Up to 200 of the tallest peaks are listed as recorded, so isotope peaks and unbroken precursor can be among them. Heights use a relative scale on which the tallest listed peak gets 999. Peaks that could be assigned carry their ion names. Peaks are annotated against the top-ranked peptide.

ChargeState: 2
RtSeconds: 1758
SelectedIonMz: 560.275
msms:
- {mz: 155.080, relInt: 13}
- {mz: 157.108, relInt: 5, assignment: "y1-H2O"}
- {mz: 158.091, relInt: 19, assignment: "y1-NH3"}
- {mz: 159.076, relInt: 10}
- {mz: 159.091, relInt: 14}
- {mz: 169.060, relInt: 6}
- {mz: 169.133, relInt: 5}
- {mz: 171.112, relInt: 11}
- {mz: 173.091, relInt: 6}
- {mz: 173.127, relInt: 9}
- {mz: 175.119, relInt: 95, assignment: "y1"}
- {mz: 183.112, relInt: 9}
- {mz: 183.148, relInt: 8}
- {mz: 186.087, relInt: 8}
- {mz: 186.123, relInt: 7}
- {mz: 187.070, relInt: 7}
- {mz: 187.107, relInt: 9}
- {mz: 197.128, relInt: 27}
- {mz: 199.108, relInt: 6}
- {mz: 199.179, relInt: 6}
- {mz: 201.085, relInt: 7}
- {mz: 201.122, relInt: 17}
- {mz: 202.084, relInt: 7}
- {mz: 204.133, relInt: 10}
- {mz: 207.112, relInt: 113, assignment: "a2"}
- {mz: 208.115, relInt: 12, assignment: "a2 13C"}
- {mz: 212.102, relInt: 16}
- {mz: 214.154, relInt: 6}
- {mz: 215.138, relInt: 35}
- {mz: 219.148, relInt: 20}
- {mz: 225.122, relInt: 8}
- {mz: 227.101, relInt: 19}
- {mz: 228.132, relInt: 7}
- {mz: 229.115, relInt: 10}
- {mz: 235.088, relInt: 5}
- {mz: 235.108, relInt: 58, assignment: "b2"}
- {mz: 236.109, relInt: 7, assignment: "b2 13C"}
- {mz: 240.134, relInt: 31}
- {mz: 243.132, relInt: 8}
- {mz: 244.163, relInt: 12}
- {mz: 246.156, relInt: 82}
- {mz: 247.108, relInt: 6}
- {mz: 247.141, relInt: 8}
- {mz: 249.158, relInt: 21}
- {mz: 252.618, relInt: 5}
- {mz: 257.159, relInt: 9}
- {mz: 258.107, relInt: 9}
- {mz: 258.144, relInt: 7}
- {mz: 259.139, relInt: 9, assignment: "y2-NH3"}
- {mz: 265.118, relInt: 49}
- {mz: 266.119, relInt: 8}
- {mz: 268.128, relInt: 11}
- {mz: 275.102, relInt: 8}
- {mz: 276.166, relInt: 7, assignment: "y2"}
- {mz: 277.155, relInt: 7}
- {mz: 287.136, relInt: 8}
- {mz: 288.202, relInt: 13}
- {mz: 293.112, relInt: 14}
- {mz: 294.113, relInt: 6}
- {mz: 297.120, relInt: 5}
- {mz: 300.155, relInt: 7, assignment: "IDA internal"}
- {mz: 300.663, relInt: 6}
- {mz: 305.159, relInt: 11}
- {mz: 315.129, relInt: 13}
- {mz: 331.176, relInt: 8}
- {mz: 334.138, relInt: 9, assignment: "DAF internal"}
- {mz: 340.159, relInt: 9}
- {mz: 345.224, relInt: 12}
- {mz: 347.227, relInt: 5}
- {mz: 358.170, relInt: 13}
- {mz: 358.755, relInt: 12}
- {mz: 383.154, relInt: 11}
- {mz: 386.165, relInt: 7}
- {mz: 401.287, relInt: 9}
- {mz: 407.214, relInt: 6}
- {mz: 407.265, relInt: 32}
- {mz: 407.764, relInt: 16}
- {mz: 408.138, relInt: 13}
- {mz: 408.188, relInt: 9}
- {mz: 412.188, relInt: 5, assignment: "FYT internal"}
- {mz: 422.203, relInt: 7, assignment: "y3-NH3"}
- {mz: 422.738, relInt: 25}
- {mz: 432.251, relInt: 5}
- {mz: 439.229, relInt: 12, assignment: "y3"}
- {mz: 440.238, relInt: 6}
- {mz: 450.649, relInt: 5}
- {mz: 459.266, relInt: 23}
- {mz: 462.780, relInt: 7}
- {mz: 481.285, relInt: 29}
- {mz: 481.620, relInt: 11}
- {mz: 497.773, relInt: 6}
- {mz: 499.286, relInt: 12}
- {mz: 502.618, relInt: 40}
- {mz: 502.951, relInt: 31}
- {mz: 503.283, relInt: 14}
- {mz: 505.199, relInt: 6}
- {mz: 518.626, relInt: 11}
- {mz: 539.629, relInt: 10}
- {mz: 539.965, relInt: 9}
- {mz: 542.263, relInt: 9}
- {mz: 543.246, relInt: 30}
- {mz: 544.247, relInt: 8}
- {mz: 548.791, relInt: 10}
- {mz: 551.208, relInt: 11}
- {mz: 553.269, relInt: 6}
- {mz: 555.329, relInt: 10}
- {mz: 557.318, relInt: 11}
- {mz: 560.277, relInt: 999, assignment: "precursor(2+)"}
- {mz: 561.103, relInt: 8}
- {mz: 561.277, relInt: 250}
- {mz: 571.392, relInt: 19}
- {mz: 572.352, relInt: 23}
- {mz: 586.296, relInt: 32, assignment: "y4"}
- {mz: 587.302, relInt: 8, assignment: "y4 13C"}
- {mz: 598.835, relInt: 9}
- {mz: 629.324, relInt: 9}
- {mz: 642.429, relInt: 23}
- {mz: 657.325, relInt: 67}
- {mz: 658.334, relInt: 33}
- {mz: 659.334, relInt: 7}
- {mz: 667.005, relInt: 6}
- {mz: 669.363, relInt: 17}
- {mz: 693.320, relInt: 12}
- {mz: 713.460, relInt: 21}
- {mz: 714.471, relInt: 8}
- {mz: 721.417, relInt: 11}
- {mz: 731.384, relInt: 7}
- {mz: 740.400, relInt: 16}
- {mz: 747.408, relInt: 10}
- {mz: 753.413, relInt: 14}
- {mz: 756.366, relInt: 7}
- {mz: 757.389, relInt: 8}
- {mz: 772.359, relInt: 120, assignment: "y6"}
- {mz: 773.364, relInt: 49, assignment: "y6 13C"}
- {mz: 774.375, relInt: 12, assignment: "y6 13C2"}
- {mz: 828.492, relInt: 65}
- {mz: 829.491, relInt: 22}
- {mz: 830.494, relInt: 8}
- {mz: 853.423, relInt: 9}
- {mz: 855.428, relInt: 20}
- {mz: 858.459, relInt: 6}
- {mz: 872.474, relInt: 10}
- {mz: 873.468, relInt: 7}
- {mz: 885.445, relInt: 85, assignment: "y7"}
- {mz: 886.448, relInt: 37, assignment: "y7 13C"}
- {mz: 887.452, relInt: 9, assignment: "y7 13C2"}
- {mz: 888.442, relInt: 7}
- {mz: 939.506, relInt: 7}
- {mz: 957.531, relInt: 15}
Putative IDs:
* AYIDAFYTR | very strong, 99%
Modified residues: none
Theoretical neutral mass: 1118.5397 Da
Intensity explained: 47%
Backbone bonds with an ion: 6 of 8
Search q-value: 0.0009

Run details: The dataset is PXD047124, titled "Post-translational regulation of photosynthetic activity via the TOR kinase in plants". organism=Nicotiana benthamiana. Sample conditions: material: leaf; treatment: biotin labelling; time: 30 min; extract: streptavidin enrichment of biotinylated proteins. The proteins had been digested by trypsin. Tandem mass spectra were obtained on Q Exactive by means of HCD fragmentation.